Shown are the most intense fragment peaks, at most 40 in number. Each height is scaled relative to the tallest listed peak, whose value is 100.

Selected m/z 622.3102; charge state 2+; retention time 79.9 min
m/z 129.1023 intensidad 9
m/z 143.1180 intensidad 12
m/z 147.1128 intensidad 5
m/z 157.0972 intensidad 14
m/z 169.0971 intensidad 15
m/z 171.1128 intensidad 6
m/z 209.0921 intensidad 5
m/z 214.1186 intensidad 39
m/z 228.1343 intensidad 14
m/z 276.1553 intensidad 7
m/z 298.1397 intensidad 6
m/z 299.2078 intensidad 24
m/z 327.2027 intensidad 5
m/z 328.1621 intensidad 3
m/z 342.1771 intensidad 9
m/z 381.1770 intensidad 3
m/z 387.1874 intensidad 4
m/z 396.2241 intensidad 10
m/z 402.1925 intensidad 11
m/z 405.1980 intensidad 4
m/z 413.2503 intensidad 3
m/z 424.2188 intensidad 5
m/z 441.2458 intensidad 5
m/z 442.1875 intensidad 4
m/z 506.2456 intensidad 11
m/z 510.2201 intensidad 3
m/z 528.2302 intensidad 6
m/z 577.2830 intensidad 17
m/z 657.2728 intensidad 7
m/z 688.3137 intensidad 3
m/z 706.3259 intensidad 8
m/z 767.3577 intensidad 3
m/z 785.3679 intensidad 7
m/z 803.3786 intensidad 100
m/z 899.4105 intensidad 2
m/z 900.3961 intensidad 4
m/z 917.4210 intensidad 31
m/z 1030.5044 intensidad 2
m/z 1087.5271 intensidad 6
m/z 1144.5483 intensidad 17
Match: VGGLNPEATEEK
ID confidence: secure, 99%
Calculated mass: 1242.6092 Da
Explained intensity: 90%
Cleavages seen: 11 of 11
Peptide ends: one end was not made by the enzyme
Order taken from the database: none
Interpreted peaks:
803.38	y7
214.12	b3
917.42	y8
299.21	a4
1144.55	y11
577.28	y5
228.13	int LN
157.10	b2
143.12	int GL-CO
402.19	y7++
506.25	y4
342.18	int GGLN
129.10	a2
706.33	y6
657.27	int PEATEE
276.16	y2
785.37	y7-H2O
298.14	int PEA
528.23	int PEATE
1087.53	y10
171.11	int GL
441.25	b5
147.11	y1
327.20	b4
424.22	b5-NH3
387.19	y3-H2O
405.20	y3
900.40	y8-NH3
413.25	a5
688.31	y6-H2O
899.41	y8-H2O
1030.50	y9

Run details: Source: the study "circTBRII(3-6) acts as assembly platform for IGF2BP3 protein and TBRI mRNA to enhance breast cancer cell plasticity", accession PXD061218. The sample was obtained from Homo sapiens. Recorded for this sample: strain: MDA-MB-231; material: cell lysate; extract: RNA pull-down with biotinylated antisense probe, on-bead tryptic digest. Proteolytic enzyme: trypsin. Measured on Orbitrap Exploris 480 (HCD).